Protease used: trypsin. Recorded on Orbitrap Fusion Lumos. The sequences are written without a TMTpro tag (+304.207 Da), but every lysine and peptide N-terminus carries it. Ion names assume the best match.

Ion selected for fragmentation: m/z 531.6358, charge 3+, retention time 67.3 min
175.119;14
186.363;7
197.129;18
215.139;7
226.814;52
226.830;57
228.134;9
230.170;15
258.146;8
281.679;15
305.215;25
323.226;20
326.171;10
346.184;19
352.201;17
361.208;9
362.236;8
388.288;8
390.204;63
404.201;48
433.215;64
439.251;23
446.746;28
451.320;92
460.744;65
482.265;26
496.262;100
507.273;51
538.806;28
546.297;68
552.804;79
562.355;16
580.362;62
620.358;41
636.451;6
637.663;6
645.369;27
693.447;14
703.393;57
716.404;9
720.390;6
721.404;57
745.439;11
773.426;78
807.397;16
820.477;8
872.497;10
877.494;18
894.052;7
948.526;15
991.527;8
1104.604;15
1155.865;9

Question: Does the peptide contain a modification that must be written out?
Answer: No, there is none to report.

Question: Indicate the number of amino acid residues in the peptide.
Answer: Residues: 13.

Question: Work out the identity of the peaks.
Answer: 175.119 is y1, 346.184 is y3, 433.215 is y4, 546.297 is y5, 645.369 is y6, 716.404 is y7, 773.426 is y8, 872.497 is y9, 507.273 is b2, 620.358 is b3, 721.404 is b4, 820.477 is b5, 877.494 is b6, 948.526 is b7, 703.393 is b4-H2O, 228.134 is int. VGA, 258.146 is int. TVG, 305.215 is intact tag

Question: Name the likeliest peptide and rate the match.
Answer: SDLTVGAVLSGNR, 99%

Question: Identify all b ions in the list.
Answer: b2, b3, b4, b5, b6 and b7.

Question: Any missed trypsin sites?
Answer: None were missed.

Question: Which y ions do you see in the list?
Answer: y1, y3, y4, y5, y6, y7, y8 and y9.